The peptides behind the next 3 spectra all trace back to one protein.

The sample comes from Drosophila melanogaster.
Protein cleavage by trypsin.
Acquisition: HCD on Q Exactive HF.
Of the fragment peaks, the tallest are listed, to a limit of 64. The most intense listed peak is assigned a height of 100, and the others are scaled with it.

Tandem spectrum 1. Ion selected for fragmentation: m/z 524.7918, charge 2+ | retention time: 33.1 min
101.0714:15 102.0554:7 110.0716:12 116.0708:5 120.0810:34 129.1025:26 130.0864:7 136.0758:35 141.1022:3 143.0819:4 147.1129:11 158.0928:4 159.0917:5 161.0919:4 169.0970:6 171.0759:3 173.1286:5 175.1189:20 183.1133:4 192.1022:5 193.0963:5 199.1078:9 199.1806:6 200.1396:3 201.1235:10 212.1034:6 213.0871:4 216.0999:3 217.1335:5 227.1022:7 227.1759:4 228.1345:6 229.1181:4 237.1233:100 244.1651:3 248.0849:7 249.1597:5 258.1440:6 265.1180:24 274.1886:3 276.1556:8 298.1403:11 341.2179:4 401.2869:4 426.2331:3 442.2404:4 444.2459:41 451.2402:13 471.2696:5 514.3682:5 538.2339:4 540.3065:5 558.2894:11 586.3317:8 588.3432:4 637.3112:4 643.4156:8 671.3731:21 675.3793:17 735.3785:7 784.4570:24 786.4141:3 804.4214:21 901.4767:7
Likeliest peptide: TYILNPAEK (99%)
Fragment assignments: 147.1129 y1, 276.1556 y2, 444.2459 y4, 558.2894 y5, 671.3731 y6, 784.4570 y7, 265.1180 b2, 129.1025 y1-H2O, 130.0864 y1-NH3, 258.1440 y2-H2O, 426.2331 y4-H2O, 237.1233 a2, 141.1022 internal PA-CO, 169.0970 internal PA, 199.1806 internal IL-CO, 200.1396 internal LN-CO, 212.1034 internal NP, 227.1759 internal IL, 228.1345 internal LN, 298.1403 internal PAE, 341.2179 internal ILN, 102.0554 imm. E, 136.0758 imm. Y

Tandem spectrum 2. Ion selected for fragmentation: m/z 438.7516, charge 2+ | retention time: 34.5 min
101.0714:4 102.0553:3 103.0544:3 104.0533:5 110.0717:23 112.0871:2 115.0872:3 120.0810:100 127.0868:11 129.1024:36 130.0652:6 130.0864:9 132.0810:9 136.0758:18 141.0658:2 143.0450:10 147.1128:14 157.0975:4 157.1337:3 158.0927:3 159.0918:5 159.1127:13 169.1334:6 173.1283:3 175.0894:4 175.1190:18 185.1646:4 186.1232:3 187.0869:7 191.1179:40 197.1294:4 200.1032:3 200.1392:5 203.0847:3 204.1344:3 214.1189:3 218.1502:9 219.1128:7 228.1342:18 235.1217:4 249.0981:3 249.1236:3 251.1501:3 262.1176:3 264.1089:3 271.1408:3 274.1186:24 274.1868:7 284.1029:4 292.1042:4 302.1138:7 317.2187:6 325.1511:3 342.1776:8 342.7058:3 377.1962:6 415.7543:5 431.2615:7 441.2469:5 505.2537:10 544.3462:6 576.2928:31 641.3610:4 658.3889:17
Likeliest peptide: AFNLNVAK (99%)
Fragment assignments: 147.1128 y1, 218.1502 y2, 317.2187 y3, 431.2615 y4, 544.3462 y5, 658.3889 y6, 219.1128 b2, 129.1024 y1-H2O, 130.0864 y1-NH3, 200.1392 y2-H2O, 641.3610 y6-NH3, 191.1179 a2, 342.1776 internal NLN, 441.2469 internal NLNV, 120.0810 imm. F

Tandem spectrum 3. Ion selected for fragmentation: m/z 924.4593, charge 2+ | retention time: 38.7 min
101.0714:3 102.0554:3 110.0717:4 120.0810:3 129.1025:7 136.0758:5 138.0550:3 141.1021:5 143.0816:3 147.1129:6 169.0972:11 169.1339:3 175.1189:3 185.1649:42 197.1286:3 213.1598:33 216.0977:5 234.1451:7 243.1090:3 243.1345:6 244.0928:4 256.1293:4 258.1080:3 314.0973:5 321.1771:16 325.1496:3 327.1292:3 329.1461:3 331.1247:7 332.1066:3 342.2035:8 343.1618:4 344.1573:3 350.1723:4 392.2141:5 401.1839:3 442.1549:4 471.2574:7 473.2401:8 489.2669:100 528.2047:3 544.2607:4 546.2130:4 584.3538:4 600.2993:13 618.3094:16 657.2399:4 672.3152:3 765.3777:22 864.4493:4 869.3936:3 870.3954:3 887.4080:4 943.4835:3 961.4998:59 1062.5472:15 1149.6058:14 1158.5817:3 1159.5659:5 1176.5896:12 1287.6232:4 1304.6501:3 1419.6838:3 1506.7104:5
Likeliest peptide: VLESDQNTPVFEPASSK (99%)
Fragment assignments: 147.1129 y1, 234.1451 y2, 321.1771 y3, 392.2141 y4, 489.2669 y5, 618.3094 y6, 765.3777 y7, 864.4493 y8, 961.4998 y9, 1062.5472 y10, 1176.5896 y11, 1304.6501 y12, 1419.6838 y13, 1506.7104 y14, 213.1598 b2, 342.2035 b3, 544.2607 b5, 672.3152 b6, 887.4080 b8, 129.1025 y1-H2O, 471.2574 y5-H2O, 600.2993 y6-H2O, 943.4835 y9-H2O, 1158.5817 y11-H2O, 1159.5659 y11-NH3, 1287.6232 y12-NH3, 869.3936 b8-H2O, 185.1649 a2, 141.1021 internal PA-CO, 169.0972 internal PA, 169.1339 internal PV-CO, 197.1286 internal PV, 216.0977 internal NT, 243.1090 internal QN, 243.1345 internal LE, 244.0928 internal DQ, 256.1293 internal PAS, 314.0973 internal ESD-H2O, 331.1247 internal SDQ, 332.1066 internal ESD, 343.1618 internal PASS, 344.1573 internal QNT, 473.2401 internal PVFE, 101.0714 imm. Q, 102.0554 imm. E, 120.0810 imm. F, 870.3954 b8-H2O M+1

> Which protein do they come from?
Tripeptidyl-peptidase 2 (TppII, Q9V6K1).

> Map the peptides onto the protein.
VLESDQNTPVFEPASSK (742-758), AFNLNVAK (940-947), TYILNPAEK (1106-1114).

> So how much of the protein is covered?
In residues: 34 of 1441, or 2%.